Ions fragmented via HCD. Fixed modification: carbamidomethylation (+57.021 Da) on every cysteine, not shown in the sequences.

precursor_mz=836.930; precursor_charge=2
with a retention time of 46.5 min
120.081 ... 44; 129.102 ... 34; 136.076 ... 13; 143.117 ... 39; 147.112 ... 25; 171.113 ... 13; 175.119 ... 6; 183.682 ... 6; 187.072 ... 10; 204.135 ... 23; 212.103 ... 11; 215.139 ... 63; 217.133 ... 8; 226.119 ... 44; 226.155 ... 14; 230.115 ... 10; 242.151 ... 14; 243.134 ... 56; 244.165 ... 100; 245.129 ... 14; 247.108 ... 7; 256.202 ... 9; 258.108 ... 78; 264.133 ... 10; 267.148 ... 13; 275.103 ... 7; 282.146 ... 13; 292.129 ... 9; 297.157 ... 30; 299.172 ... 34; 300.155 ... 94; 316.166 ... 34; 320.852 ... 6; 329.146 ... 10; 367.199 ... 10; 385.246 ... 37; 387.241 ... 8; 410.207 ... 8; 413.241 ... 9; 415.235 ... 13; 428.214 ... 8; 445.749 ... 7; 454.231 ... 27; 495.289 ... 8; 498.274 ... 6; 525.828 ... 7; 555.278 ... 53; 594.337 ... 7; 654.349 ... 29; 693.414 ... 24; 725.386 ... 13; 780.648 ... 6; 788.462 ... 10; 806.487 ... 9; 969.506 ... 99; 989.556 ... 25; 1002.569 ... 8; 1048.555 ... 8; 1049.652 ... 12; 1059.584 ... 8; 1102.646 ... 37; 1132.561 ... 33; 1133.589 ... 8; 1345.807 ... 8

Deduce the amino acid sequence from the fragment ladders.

A precursor at m/z 836.930 with charge 2+ means a neutral mass of 1671.845 Da.

The y series goes from the C-terminus, and its starting value is water plus a proton (19.018):
y1 147.112: +128.094 = K
y2 204.135: +57.023 = G
y3 367.199: +163.064 = Y
y4 454.231: +87.032 = S
y5 555.278: +101.047 = T
y6 654.349: +99.071 = V
y7 725.386: +71.037 = A
y9 969.506: +244.120 = a mass that would fit F + P, or L/I + M
y10 1132.561: +163.055 = Y
Subtract the last y ion from the whole peptide (MH+): 540.29 = a stretch of undetermined residues

In the b series, reading runs from the N-terminus and begins at a proton (1.007):
b2 243.134: +242.127 = a mass that would fit E + L/I, or K + N
b3 300.155: +57.021 = G
b4 413.241: +113.086 = L/I

Joining the ladders at b 413.241 and y 1132.561: 128.06 = Q

Putting the steps together: [242.127]GLQY[244.120]AVTSYGK. This is not a full sequence. L = Leu or Ile.

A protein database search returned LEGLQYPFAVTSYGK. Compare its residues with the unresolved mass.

LE accounts for the 242.127 gap (calc. 242.127).
PF accounts for the 244.120 gap (calc. 244.121).
The whole peptide comes to 1671.851 Da, against 1671.845 measured.

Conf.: 99%
Peak labels:
120.081	immonium F
129.102	y1-H2O
136.076	immonium Y
143.117	int(GL-CO)
147.112	y1
171.113	int(GL)
187.072	int(EG)
204.135	y2
215.139	a2
217.133	int(PF-CO)
242.151	int(LQ)
243.134	b2
245.129	int(PF)
264.133	int(QY-CO)
282.146	b3-H2O
292.129	int(QY)
299.172	int(GLQ)
300.155	b3
316.166	int(PFA)
367.199	y3
385.246	a4
413.241	b4
415.235	int(PFAV)
428.214	y8-NH3++
454.231	y4
555.278	y5
654.349	y6
725.386	y7
969.506	y9
1132.561	y10